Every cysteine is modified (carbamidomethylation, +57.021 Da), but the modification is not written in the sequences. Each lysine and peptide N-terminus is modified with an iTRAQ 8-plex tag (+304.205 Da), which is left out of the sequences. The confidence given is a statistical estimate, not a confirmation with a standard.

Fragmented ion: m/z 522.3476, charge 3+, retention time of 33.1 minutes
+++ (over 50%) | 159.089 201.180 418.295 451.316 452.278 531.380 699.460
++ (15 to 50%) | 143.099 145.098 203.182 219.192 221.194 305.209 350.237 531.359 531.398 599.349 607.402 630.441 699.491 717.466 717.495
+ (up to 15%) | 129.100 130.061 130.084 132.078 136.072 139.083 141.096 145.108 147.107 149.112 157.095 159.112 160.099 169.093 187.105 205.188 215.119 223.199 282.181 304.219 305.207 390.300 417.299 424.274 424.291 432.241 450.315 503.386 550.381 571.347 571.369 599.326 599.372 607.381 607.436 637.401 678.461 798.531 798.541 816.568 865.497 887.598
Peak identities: 305.21 is whole tag | 390.30 is a1 | 418.30 is b1 | 451.32 is y1 | 503.39 is a2 | 531.38 is b2 | 550.38 is y2 | 607.40 is y3 | 630.44 is b3 | 699.46 is b4-H2O | 717.50 is b4 | 798.54 is b5-H2O | 887.60 is b6
Peptide: LLVSVAAGVK
Match confidence: high
Mods: only the fixed ones; Theoretical neutral mass: 1564.0173 Da; Cleavages seen: 8 of 9; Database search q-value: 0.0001

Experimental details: Origin (species): Arachis hypogaea. Sample details: run type: fraction series; material: shell; extract: high-pH reversed-phase peptide fraction; itraq channels: mixed treatment conditions. Digestion was done with trypsin. The mass spectrometer used for acquisition was TripleTOF 5600.